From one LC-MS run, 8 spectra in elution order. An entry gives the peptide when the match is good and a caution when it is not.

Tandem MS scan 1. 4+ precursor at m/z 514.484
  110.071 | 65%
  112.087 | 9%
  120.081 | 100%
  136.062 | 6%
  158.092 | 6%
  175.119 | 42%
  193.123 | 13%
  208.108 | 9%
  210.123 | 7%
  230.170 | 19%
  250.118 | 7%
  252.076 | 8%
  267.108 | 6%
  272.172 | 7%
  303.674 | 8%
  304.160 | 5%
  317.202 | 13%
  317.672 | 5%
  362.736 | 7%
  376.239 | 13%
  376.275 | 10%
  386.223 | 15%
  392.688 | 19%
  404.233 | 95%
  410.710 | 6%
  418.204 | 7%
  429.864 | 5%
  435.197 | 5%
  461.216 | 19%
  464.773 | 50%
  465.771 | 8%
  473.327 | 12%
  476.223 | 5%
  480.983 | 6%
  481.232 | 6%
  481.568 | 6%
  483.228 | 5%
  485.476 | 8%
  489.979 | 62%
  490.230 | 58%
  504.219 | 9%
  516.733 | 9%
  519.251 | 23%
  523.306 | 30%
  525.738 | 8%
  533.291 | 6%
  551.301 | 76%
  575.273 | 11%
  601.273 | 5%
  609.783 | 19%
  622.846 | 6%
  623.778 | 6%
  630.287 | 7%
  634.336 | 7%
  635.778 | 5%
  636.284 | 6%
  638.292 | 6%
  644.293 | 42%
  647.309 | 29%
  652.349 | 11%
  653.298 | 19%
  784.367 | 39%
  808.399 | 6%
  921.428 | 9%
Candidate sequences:
  [+229.1629]-SSFTSS[+79.9663]VEHHQTQDR | 0.95
  [+229.1629]-SSFTS[+79.9663]SVEHHQTQDR | 0.05
Calculated mass: 2053.9058 Da
Residues whose order the peaks leave open: S5-S6, Q13-D14
Fragment matches for the leading candidate: 110.071 immonium H | 112.087 immonium R-NH3 | 120.081 immonium F | 158.092 y1-NH3 | 175.119 y1 | 230.170 intact tag | 267.108 int EH | 317.202 b1 | 376.239 a2 | 386.223 b2-H2O | 392.688 y6^2+ | 404.233 b2 | 418.204 y3 | 461.216 y7^2+ | 516.733 y8-H2O^2+ | 519.251 y4 | 523.306 a3 | 525.738 y8^2+ | 533.291 b3-H2O | 551.301 b3 | 575.273 y9^2+ | 609.783 y10-H3PO4^2+ | 630.287 y5-NH3 | 634.336 b4-H2O | 636.284 b9^2+ | 647.309 y5 | 652.349 b4 | 653.298 y11-H3PO4^2+ | 784.367 y6 | 808.399 b6-H3PO4 | 921.428 y7

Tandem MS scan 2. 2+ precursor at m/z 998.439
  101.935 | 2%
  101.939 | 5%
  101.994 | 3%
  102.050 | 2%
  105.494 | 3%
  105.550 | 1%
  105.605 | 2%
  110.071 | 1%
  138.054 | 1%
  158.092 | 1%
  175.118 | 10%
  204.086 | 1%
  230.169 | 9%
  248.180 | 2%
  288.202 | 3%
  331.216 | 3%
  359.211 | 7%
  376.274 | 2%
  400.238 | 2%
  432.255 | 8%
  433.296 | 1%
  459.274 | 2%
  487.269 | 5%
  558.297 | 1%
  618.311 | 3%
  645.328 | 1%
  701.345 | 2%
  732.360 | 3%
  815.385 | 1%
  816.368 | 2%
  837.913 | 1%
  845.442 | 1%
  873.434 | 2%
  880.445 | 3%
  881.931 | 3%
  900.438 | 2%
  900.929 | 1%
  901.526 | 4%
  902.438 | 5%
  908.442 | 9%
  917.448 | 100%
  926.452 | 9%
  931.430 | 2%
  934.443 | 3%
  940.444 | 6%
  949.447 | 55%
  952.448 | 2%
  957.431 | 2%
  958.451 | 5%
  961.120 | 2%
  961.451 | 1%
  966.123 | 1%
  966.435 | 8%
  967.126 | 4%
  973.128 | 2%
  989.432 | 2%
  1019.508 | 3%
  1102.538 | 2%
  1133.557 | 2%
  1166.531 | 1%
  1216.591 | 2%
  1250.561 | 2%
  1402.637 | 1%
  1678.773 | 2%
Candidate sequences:
  [+229.1629]-EQMM[+15.9949]NSSISSGS[+79.9663]GSLR | 0.75
  [+229.1629]-EQMM[+15.9949]NSSISS[+79.9663]GSGSLR | 0.20
Fragment matches for the leading candidate: 158.092 y1-NH3 | 175.118 y1 | 230.169 intact tag | 288.202 y2 | 331.216 a1 | 359.211 b1 | 432.255 y4 | 459.274 a2 | 487.269 b2 | 558.297 y6-H3PO4 | 618.311 b3 | 645.328 y7-H3PO4 | 701.345 b4-CH4SO | 732.360 y8-H3PO4 | 815.385 b5-CH4SO | 845.442 y9-H3PO4 | 949.447 precursor-H3PO4^2+ | 966.435 precursor-CH4SO^2+ | 989.432 precursor-H2O^2+ | 1019.508 y11-H3PO4 | 1102.538 b8-CH4SO | 1133.557 y12-H3PO4 | 1166.531 b8

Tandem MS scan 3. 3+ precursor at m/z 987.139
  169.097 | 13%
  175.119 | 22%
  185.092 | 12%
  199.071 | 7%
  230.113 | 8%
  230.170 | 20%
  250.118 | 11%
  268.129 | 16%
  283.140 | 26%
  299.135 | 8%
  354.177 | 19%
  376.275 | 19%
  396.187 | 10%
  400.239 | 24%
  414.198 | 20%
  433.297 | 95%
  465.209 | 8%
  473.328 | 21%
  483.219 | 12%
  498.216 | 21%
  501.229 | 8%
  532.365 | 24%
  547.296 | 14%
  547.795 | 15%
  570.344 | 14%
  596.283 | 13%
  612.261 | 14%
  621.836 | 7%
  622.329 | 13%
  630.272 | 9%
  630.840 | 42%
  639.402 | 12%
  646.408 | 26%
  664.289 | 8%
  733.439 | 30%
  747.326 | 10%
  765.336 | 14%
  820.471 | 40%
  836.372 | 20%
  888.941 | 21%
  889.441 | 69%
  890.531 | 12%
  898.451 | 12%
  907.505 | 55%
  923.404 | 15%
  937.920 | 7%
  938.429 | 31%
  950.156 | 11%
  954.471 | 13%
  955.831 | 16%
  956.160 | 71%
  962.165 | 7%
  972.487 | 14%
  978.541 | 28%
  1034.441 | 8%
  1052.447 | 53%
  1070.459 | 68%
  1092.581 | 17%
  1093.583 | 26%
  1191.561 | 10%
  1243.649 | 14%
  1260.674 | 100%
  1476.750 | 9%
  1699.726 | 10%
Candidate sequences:
  [+229.1629]-TS[+79.9663]PSTASEPSTQSEPANASSSNVGK[+229.1629] | 0.90
  [+229.1629]-T[+79.9663]SPSTASEPSTQSEPANASSSNVGK[+229.1629] | 0.05
Calculated mass: 2958.3861 Da
Residues whose order the peaks leave open: T1-S2, P3-E8, P9-Q12, S13-E14, P15-A16
Fragment matches for the leading candidate: 169.097 int PA | 185.092 int PS | 230.113 int TQ | 230.170 intact tag | 283.140 int PAN | 354.177 int PANA | 376.275 y1 | 400.239 b2-H3PO4 | 414.198 int PSTQ | 433.297 y2 | 498.216 b2 | 501.229 int PSTQS | 532.365 y3 | 621.836 y11-H2O^2+ | 622.329 y11-NH3^2+ | 630.272 int PSTQSE | 630.840 y11^2+ | 646.408 y4 | 664.289 b4-H2O | 733.439 y5 | 765.336 b5-H2O | 820.471 y6 | 836.372 b6-H2O | 907.505 y7 | 923.404 b7-H2O | 954.471 precursor-H3PO4^3+ | 972.487 b8-H3PO4 | 978.541 y8 | 1052.447 b8-H2O | 1070.459 b8 | 1092.581 y9 | 1243.649 y11-NH3 | 1260.674 y11 | 1476.750 y13 | 1699.726 b14

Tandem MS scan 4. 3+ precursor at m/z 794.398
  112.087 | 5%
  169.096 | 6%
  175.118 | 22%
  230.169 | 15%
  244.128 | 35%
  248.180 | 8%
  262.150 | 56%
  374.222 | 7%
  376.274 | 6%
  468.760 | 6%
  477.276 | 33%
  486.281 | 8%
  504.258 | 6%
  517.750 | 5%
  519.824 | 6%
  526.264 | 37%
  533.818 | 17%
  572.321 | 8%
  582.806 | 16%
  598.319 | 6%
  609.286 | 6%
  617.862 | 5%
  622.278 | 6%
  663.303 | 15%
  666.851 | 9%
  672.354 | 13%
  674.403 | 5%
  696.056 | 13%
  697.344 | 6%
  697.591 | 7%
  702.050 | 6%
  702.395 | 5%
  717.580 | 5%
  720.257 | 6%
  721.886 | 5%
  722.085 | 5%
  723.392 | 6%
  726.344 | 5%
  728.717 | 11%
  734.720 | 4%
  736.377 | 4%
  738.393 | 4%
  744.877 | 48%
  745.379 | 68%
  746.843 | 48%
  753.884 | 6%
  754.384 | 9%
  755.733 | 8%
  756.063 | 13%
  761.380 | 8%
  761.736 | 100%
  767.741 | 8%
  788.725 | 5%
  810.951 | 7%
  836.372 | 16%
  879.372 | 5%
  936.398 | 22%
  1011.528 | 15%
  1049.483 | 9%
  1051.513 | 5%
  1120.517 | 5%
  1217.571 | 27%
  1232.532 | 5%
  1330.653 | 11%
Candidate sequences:
  [+229.1629]-RRS[+79.9663]VQDLPAIGTDASQDSR | 0.99
Calculated mass: 2380.1699 Da
Residues whose order the peaks leave open: R1-D6, T12-D13, A14-D17
Fragment matches: 112.087 immonium R-NH3 | 169.096 int PA | 175.118 y1 | 230.169 intact tag | 262.150 y2 | 477.276 b6-H3PO4^2+ | 517.750 b6-NH3^2+ | 526.264 b6^2+ | 533.818 b7-H3PO4^2+ | 582.806 b7^2+ | 609.286 y12^2+ | 617.862 b9-H3PO4^2+ | 663.303 y6 | 666.851 b9^2+ | 674.403 b10-H3PO4^2+ | 723.392 b10^2+ | 761.736 precursor-H3PO4^3+ | 788.725 precursor-NH3^3+ | 810.951 b13-H3PO4^2+ | 879.372 y8 | 936.398 y9 | 1011.528 b17-H3PO4^2+ | 1049.483 y10 | 1051.513 b6 | 1120.517 y11 | 1217.571 y12 | 1330.653 y13

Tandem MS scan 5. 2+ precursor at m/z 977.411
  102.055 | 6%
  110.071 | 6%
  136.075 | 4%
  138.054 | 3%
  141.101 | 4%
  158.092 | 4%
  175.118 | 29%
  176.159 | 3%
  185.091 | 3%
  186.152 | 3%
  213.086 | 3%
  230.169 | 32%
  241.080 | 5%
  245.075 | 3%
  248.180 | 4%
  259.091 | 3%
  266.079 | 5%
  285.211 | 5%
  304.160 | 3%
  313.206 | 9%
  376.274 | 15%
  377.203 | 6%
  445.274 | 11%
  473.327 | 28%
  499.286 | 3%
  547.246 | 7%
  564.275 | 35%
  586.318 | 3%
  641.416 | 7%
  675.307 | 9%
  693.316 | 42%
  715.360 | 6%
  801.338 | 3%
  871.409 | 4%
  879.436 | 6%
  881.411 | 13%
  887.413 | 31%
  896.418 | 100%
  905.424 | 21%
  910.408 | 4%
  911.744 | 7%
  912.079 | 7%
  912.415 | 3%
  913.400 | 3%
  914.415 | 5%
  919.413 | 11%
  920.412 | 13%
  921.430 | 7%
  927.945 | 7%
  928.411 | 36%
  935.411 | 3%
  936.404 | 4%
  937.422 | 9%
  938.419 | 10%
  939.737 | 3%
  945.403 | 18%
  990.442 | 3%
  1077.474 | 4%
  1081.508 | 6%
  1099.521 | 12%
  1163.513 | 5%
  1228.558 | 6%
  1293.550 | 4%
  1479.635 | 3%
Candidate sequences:
  [+229.1629]-M[+15.9949]WSESS[+79.9663]LDEPYER | 0.70
  [+229.1629]-M[+15.9949]WSES[+79.9663]SLDEPYER | 0.25
Fragment matches for the leading candidate: 102.055 immonium E | 136.075 immonium Y | 158.092 y1-NH3 | 175.118 y1 | 230.169 intact tag | 304.160 y2 | 377.203 b1 | 499.286 b2-CH4SO | 547.246 y4-NH3 | 564.275 y4 | 586.318 b3-CH4SO | 675.307 y5-H2O | 693.316 y5 | 715.360 b4-CH4SO | 921.430 y7 | 928.411 precursor-H3PO4^2+ | 935.411 b6-H3PO4 | 945.403 precursor-CH4SO^2+ | 990.442 y8-H3PO4 | 1077.474 y9-H3PO4 | 1163.513 b8-H3PO4 | 1293.550 y11-H3PO4 | 1479.635 y12-H3PO4

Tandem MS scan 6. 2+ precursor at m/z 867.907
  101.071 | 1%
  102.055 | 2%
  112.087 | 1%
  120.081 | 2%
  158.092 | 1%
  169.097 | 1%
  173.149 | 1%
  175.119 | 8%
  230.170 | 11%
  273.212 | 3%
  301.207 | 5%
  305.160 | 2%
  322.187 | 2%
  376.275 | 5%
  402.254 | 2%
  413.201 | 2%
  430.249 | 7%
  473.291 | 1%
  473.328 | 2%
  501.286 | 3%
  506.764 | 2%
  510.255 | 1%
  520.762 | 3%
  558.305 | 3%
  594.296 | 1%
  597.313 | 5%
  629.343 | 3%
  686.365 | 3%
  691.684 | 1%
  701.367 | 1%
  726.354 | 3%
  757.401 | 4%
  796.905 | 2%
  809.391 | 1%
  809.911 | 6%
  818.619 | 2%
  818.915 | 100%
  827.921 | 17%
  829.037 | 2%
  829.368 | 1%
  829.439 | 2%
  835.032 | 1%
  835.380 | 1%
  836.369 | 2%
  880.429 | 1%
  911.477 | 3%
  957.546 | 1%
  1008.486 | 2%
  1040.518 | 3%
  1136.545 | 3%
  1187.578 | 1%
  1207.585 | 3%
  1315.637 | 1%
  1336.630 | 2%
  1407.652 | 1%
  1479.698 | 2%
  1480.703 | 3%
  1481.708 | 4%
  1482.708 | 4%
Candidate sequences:
  [+229.1629]-AEAGAGAAT[+79.9663]EFQFR | 0.99
Calculated mass: 1733.7977 Da
Residues whose order the peaks leave open: A8-T9, F11-Q12
Fragment matches: 101.071 immonium Q | 102.055 immonium E | 112.087 immonium R-NH3 | 120.081 immonium F | 158.092 y1-NH3 | 175.119 y1 | 230.170 intact tag | 273.212 a1 | 301.207 b1 | 305.160 y2-NH3 | 322.187 y2 | 402.254 a2 | 430.249 b2 | 473.291 a3 | 501.286 b3 | 558.305 b4 | 597.313 y4 | 629.343 b5 | 686.365 b6 | 726.354 y5 | 757.401 b7 | 809.391 y6-H3PO4 | 818.915 precursor-H3PO4^2+ | 880.429 y7-H3PO4 | 911.477 b9-H3PO4 | 1008.486 y9-H3PO4 | 1040.518 b10-H3PO4 | 1136.545 y11-H3PO4 | 1187.578 b11-H3PO4 | 1207.585 y12-H3PO4 | 1315.637 b12-H3PO4 | 1336.630 y13-H3PO4

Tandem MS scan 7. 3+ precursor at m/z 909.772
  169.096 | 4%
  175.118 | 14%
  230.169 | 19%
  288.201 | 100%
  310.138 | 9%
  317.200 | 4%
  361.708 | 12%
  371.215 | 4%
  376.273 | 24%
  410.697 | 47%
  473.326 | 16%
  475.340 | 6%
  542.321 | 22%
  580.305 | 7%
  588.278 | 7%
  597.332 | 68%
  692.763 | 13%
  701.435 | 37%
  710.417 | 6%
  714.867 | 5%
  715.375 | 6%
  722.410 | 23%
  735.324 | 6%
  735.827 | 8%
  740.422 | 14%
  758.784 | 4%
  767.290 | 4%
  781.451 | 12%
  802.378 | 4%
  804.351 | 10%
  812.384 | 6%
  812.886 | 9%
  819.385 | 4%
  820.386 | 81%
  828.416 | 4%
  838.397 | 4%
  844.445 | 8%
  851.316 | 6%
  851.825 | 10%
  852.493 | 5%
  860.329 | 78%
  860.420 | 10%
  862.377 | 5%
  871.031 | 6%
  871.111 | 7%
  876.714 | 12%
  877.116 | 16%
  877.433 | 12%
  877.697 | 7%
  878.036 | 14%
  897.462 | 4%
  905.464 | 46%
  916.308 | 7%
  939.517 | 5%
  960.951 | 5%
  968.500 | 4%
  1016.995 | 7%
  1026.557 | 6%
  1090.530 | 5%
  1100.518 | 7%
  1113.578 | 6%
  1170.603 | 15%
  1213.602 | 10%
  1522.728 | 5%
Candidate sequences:
  [+229.1629]-SRS[+79.9663]PT[+79.9663]PPSTSGLGSSSAAIPPDLR | 0.40
  [+229.1629]-SRS[+79.9663]PTPPSTS[+79.9663]GLGSSSAAIPPDLR | 0.25
  [+229.1629]-SRS[+79.9663]PTPPS[+79.9663]TSGLGSSSAAIPPDLR | 0.20
  [+229.1629]-SRS[+79.9663]PTPPST[+79.9663]SGLGSSSAAIPPDLR | 0.10
Fragment matches for the leading candidate: 175.118 y1 | 230.169 intact tag | 288.201 y2 | 310.138 int PPD | 317.200 b1 | 410.697 b5-H3PO4^2+ | 542.321 b3-H3PO4 | 580.305 y5-NH3 | 597.332 y5 | 710.417 y6 | 781.451 y7 | 802.378 b14-H3PO4^2+ | 820.386 b5-H3PO4 | 852.493 y8 | 905.464 y19^2+ | 939.517 y9 | 1016.995 b19-H3PO4^2+ | 1026.557 y10 | 1113.578 y11 | 1170.603 y12

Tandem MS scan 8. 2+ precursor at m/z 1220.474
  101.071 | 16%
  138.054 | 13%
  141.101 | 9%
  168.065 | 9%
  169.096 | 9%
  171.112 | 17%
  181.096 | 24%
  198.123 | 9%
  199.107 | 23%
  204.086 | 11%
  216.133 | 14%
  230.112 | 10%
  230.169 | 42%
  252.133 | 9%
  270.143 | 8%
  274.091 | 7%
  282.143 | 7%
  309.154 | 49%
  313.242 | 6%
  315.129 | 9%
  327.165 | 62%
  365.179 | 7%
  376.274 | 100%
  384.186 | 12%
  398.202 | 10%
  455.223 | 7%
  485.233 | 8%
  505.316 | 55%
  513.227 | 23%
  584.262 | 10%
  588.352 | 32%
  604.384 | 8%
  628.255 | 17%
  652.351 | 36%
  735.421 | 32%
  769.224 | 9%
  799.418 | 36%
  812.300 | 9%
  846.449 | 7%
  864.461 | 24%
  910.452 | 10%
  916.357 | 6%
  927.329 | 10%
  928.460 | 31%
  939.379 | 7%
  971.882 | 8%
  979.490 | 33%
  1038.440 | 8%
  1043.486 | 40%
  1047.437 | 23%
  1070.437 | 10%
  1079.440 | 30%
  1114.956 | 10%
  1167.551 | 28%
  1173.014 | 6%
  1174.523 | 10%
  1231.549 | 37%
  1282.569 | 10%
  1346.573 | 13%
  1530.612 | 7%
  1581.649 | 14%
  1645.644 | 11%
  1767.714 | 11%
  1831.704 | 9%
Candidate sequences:
  [+42.0106]-AAPTQGEDS[+79.9663]DDGMDEFM[+15.9949]EK[+229.1629] | 0.98
Calculated mass: 2438.9334 Da
Residues whose order the peaks leave open: A1-P3, T4-D10
Fragment matches: 101.071 immonium Q | 230.169 intact tag | 252.133 int APT-H2O | 270.143 int APT | 282.143 b3 | 309.154 int PTQ-H2O | 315.129 int QGE | 327.165 int PTQ | 365.179 b4-H2O | 376.274 y1 | 384.186 int PTQG | 398.202 int APTQ | 505.316 y2 | 513.227 int PTQGE | 588.352 y3-CH4SO | 628.255 int PTQGED | 652.351 y3 | 735.421 y4-CH4SO | 799.418 y4 | 864.461 y5-CH4SO | 910.452 y5-H2O | 916.357 y14-H3PO4^2+ | 928.460 y5 | 979.490 y6-CH4SO | 1043.486 y6 | 1079.440 y17-H3PO4^2+ | 1114.956 y18-H3PO4^2+ | 1167.551 y8-CH4SO | 1174.523 y7 | 1231.549 y8 | 1282.569 y9-CH4SO | 1346.573 y9 | 1530.612 y11-H3PO4 | 1645.644 y12-H3PO4 | 1831.704 y14-H3PO4

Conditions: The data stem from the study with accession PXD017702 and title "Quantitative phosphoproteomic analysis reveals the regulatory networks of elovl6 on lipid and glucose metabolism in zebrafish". The sample was prepared from Danio rerio. The study asks how loss of the fatty acid elongase elovl6 rewires lipid and glucose metabolism in zebrafish liver. Livers of wild-type and elovl6 knockout fish (three fish pooled per sample, three samples per genotype) were analysed by transcriptomics, TMT proteomics and TMT phosphoproteomics. These runs are high-pH fractions of one TMT-labelled, phosphopeptide-enriched pool holding both genotypes. Liver lysis in 8 M urea, trypsin digestion, TMT labelling and pooling, high-pH reverse-phase fractionation into 6 fractions, IMAC phosphopeptide enrichment; nanoLC (EASY-nLC 1000) Q Exactive Plus DDA, HCD. Conditions of this sample: material: liver; extract: IMAC phosphopeptide enrichment; tmt mix: wild type and elovl6 knockout livers. Enzymatic digestion was performed using trypsin. MS instrument: Q Exactive Plus | fragmentation: HCD.